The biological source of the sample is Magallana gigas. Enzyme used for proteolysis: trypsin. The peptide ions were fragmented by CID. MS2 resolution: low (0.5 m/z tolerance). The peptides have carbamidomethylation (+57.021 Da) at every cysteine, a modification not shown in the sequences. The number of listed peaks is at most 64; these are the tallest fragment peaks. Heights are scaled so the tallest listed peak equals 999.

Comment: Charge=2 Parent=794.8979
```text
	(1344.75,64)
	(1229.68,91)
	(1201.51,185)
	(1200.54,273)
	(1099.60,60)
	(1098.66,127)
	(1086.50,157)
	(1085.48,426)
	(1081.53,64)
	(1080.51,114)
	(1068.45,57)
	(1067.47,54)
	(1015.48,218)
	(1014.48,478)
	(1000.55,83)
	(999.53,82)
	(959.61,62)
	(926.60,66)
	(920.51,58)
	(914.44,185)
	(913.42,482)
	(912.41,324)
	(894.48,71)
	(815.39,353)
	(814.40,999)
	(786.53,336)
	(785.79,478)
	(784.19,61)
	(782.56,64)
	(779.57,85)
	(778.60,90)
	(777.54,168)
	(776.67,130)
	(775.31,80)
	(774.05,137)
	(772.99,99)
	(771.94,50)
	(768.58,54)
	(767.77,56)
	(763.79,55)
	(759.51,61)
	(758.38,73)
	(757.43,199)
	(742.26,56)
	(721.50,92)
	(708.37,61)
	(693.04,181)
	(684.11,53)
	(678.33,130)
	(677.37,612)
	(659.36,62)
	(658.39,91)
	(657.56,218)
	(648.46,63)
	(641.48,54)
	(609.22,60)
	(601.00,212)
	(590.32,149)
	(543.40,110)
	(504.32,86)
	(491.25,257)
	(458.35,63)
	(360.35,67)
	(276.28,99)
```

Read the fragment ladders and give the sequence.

The precursor at m/z 794.8979, charge 2+, has a neutral mass of 1587.781 Da.

y series read C-terminus first; origin at water plus a proton (19.018):
y 360.35: +341.33 = a gap, not read here
y 491.25: +130.90 = M
y 590.32: +99.07 = V
y 677.37: +87.05 = S
y 814.40: +137.03 = H
y 913.42: +99.02 = V
y 1014.48: +101.06 = T
y 1085.48: +71.00 = A
y 1200.54: +115.06 = D
Delta (MH+ - last y): 388.25 = a gap, not read here

From a start of one proton (1.007), the b ions read from the N-terminal end:
b 276.28: +275.27 = a mass that would fit C(+57.02) + D, or F + K/Q, or K/Q + M(+15.99)
b 504.32: +228.04 = a mass that would fit D + L/I, or E + V, or M + P, or N + N
b 775.31: +270.99 = a mass that would fit D + R
b 912.41: +137.10 = H
b 999.53: +87.12 = S
b 1098.66: +99.13 = V
b 1229.68: +131.02 = M
From the last b ion up to MH+ less water: 341.10 = a gap, not read here

The complement of y 1200.54 lies 112.98 from b 276.28: L/I

That gives <275.27>LDATVHSVM<341.33>; these steps do not settle the rest. L stands for leucine or isoleucine, which have the same mass.

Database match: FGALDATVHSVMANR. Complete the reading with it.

FGA weighs 275.127, for the gap of 275.27.
ANR weighs 341.181, for the gap of 341.33.
Calculated mass 1587.783 Da; observed 1587.781 Da.

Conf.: 0.99
Annotated peaks:
360.35	y3
491.25	y4
590.32	y5
677.37	y6
814.40	y7
913.42	y8
1014.48	y9
1085.48	y10
543.40	y10++
1200.54	y11
601.00	y11++
657.56	y12++
693.04	y13++
721.50	y14++
276.28	b3
504.32	b5
775.31	b8
912.41	b9
999.53	b10
1098.66	b11
1229.68	b12
1067.47	y10-H2O
1068.45	y10-NH3
757.43	b8-H2O
894.48	b9-H2O
1080.51	b11-H2O
785.79	precursor-H2O++
678.33	y6 isotope
815.39	y7 isotope
914.44	y8 isotope
1015.48	y9 isotope
1086.50	y10 isotope
1099.60	b11 isotope
1201.51	y11 isotope